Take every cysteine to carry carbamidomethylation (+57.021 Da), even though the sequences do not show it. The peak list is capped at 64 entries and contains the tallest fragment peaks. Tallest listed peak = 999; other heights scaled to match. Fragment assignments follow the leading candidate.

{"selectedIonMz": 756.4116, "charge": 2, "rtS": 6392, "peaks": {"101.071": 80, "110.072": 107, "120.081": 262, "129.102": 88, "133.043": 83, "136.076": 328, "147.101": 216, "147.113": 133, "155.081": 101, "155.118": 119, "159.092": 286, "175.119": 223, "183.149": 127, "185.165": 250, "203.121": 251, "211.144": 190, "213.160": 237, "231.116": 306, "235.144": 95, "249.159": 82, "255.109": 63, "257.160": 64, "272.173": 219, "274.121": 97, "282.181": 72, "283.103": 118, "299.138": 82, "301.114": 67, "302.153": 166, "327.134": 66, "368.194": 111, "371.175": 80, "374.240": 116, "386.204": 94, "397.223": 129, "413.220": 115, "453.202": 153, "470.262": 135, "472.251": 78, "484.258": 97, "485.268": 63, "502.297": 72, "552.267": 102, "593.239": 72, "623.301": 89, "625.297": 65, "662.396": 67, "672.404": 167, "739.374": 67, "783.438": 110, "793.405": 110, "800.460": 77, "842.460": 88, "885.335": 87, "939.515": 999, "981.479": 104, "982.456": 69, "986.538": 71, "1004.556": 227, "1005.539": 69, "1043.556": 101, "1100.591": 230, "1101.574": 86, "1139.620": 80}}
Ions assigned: 129.102 (y1-H2O), 147.113 (y1), 203.121 (a2), 231.116 (b2), 274.121 (int(MAA)), 302.153 (b3), 413.220 (y8-NH3²⁺), 453.202 (int(PPEE)), 470.262 (y9²⁺), 552.267 (int(PPEEV)), 623.301 (int(PPEEVA)), 842.460 (y8), 939.515 (y9), 1139.620 (y11)
Hits:
#1 VMAASLPPEEVAGLK 90%
Modifications: none | Chemical formula: C67H114N16O21S | Matched intensity: 31% | Bonds covered: 6 of 14 | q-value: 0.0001 | Protein: Uncharacterized protein (CHLRE_01g009500v5, A0A2K3E5B6) | Position in protein: 347-361 | Precursor neutral mass: 1510.809 Da
Another precursor seems to contribute: EGGGLGGWQGLQGGLK/2 at m/z 757.39, with 301.114 (b4), 374.240 (y4), 502.297 (y5), 672.404 (y7), 800.460 (y8), 986.538 (y9), 1043.556 (y10), 1100.591 (y11)

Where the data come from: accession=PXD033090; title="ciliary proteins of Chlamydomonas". In terms of species, the sample is from Chlamydomonas reinhardtii. Experimental condition: strain: 21gr (CC-1690, mt+); genotype: wild type; material: cilia. Protease: trypsin. Note that the data were acquired on Q Exactive HF with HCD fragmentation.